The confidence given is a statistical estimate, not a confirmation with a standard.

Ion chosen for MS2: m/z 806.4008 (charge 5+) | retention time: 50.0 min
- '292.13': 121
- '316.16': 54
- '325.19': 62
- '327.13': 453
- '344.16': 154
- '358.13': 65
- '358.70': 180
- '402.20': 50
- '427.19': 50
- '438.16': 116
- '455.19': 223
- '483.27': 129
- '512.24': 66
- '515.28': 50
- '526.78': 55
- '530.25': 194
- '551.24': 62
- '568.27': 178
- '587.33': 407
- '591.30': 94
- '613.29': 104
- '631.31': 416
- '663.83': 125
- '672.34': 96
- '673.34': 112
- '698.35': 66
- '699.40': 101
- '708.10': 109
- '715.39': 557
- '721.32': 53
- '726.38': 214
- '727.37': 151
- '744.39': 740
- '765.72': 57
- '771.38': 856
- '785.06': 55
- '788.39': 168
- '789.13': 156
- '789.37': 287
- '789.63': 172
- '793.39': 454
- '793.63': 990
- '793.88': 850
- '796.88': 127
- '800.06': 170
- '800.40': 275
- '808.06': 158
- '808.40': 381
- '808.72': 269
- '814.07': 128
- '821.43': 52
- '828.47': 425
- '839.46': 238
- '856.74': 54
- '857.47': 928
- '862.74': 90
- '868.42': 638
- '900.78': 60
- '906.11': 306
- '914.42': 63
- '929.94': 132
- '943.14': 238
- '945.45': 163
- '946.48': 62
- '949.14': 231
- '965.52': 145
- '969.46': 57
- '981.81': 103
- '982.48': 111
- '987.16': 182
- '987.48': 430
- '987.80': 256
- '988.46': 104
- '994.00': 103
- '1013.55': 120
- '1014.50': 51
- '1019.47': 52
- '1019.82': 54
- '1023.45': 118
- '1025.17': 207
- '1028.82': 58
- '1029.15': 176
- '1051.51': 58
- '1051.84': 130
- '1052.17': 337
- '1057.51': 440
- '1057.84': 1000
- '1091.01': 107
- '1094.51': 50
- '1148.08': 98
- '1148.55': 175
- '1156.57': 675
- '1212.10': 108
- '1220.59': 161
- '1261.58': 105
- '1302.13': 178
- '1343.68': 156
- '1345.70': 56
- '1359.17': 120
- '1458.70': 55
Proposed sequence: ASDKQTLLPNDQLYQPLKDREDDQYSHLQGNQLR at M+1
Probability: 0.60
Alternative assignments: ASDKQTLLPN[+0.9840]DQLYQPLKDREDDQYSHLQGNQLR (prob. 0.15); ASDKQTLLPNDQ[+0.9840]LYQPLKDREDDQYSHLQGNQLR (prob. 0.15)
Organism: Homo sapiens; Precursor neutral mass: 4026.968 Da (M+1 peak)
Peak labels under the best match: 292.13 int. YQ; 316.16 b(6)^2; 325.19 int. LPN; 327.13 int. PND; 358.13 int. NDQ; 402.20 b(4); 455.19 int. PNDQ; 483.27 y(8)^2; 512.24 b(5)-18; 526.78 y(9)^2; 530.25 b(5); 568.27 y(14)^3; 587.33 y(5); 613.29 b(6)-18; 631.31 b(6); 663.83 y(11)-17^2; 672.34 y(11)^2; 698.35 y(6)-17; 715.39 y(6); 726.38 b(7)-18; 727.37 b(7)-17; 744.39 b(7); 771.38 y(19)^3; 814.07 y(20)^3; 828.47 y(7); 839.46 b(8)-18; 857.47 b(8); 868.42 y(21)^3; 906.11 y(22)^3; 929.94 y(15)^2; 965.52 y(8); 987.16 y(24)^3; 1025.17 y(25)^3; 1051.51 y(17)^2; 1057.51 y(26)^3; 1057.84 y(26)^3 13C; 1148.08 y(19)-17^2; 1156.57 y(19)^2; 1212.10 y(20)-17^2; 1220.59 y(20)^2; 1302.13 y(21)^2; 1343.68 y(11); 1458.70 y(12)

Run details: The biological material was derived from Homo sapiens. Sample details: clinical group: rheumatoid arthritis; material: CD4+ T cells; method: LC-MS/MS Q Exactive. The digest was prepared with trypsin. Fragmentation = HCD.